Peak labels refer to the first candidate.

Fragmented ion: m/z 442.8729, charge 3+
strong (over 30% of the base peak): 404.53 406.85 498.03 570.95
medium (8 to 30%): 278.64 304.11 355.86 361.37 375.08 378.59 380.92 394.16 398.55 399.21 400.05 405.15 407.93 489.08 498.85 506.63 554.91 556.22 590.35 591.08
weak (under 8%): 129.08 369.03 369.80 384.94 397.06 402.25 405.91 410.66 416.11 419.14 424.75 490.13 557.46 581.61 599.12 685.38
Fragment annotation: y2 (304.11), y3 (419.14), y4 (556.22), y4^2 (278.64), y5 (685.38), y6^2 (378.59), y8^2 (506.63), y9^2 (570.95), y9^3 (380.92), y10^3 (404.53), b10^2 (590.35), b10^3 (394.16), y6-18^2 (369.80)
Peptide: DAKQQAEHDRE
Confidence in the match: 99%
Formula: C52H83N19O22 | Precursor mass error: +0.7 ppm | Matched intensity: 46% | Backbone bonds with an ion: 9 of 10 | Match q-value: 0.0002 | Protein match: Eukaryotic translation initiation factor 3 subunit A (tif32, O74760) | Residues: 700-710 | Neutral mass: 1325.597 Da | Order taken from the database: none

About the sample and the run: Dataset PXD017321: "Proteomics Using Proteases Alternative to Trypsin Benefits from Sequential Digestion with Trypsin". Species: Schizosaccharomyces pombe OY26. Fragment spectra were generated by CID and measured on LTQ Orbitrap Elite. The fragment scans are low resolution (about ±0.5 m/z).